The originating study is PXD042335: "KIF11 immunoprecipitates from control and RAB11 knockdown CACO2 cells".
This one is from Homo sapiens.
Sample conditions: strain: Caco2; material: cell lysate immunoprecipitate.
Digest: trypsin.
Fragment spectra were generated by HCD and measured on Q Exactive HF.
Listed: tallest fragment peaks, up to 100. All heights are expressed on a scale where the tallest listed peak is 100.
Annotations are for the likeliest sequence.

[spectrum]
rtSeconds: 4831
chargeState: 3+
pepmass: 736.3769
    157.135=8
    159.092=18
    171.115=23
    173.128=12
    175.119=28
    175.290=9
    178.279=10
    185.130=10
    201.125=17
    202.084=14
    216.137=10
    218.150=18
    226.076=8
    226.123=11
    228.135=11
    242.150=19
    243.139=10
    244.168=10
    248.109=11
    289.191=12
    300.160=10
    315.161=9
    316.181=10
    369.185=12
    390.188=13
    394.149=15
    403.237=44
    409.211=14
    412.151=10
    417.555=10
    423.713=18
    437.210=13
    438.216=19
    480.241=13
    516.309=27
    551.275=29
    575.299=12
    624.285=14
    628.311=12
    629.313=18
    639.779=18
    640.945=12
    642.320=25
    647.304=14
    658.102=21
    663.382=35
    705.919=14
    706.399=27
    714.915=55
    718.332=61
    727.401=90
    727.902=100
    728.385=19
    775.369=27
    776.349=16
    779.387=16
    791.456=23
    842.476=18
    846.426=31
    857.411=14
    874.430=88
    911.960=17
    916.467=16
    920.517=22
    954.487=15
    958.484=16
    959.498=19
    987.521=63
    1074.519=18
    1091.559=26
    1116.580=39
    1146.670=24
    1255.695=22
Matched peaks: 218.150 -> y2 +AK, 289.191 -> y3 +A, 403.237 -> y4 +N, 516.309 -> y5 +I, 663.382 -> y6 +F, 791.456 -> y7 +Q, 1091.559 -> y10 +GNE, 954.487 -> y17++, 171.115 -> b2 +LG, 300.160 -> b3 +E, 437.210 -> b4 +H, 775.369 -> b7 +NIE[Dehydrated], 874.430 -> b8 +V, 987.521 -> b9 +L, 1116.580 -> b10 +E, 201.125 -> y2-NH3, 1074.519 -> y10-NH3, 647.304 -> b6-NH3, 857.411 -> b8-NH3
Possible sequences:
1) LGEHNIE[Dehydrated]VLEGNEQFINAAK 0.75
2) LGE[Dehydrated]HNIEVLEGNEQFINAAK 0.05
Neutral mass: 2206.109 Da